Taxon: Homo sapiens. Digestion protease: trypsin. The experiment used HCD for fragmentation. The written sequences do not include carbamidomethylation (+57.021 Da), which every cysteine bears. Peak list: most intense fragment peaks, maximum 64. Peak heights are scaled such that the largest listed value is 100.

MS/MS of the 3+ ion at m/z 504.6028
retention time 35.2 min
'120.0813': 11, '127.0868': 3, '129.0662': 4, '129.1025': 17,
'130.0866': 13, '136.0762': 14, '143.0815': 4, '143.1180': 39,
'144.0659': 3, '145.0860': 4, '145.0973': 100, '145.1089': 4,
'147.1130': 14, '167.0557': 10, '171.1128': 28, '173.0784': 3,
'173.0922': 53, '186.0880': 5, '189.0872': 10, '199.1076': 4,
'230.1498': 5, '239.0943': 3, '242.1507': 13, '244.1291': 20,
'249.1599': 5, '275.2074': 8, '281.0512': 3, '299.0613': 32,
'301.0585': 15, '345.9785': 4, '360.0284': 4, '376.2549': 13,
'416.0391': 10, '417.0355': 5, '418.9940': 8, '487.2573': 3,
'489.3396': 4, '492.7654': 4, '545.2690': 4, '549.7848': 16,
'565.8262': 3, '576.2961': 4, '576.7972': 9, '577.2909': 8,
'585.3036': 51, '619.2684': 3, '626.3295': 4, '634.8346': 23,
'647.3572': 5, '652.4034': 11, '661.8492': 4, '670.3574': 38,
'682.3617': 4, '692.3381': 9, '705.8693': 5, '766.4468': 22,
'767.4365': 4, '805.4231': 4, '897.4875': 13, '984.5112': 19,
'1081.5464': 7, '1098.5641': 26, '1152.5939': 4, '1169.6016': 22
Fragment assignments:
- 129.1025: y1-H2O
- 130.0866: y1-NH3
- 136.0762: Imm-Y
- 143.0815: internal AA
- 143.1180: internal AV-CO
- 145.0973: a2
- 147.1130: y1
- 171.1128: internal AV
- 173.0922: b2
- 186.0880: internal AN
- 230.1498: internal TK
- 242.1507: internal AAV
- 244.1291: b3
- 275.2074: y2
- 376.2549: y3
- 489.3396: y4
- 492.7654: y8 2+
- 549.7848: y9 2+
- 576.2961: y10-H2O 2+
- 585.3036: y10 2+
- 626.3295: y11-NH3 2+
- 634.8346: y11 2+
- 652.4034: y5
- 661.8492: y12-NH3 2+
- 670.3574: y12 2+
- 705.8693: y13 2+
- 766.4468: y6
- 897.4875: y7
- 984.5112: y8
- 1081.5464: y9-NH3
- 1098.5641: y9
- 1169.6016: y10
Leading candidate: TAAVANSMNYLTKK (confidence 99%)
Elemental formula: C65H110N18O21S | Calculated monoisotopic mass: 1510.7814 Da | Error: +3.4 ppm | From protein: UDP-glucose:glycoprotein glucosyltransferase 1 (UGGT1, Q9NYU2) | Position in protein: 732-745 | Order not shown by the fragments: none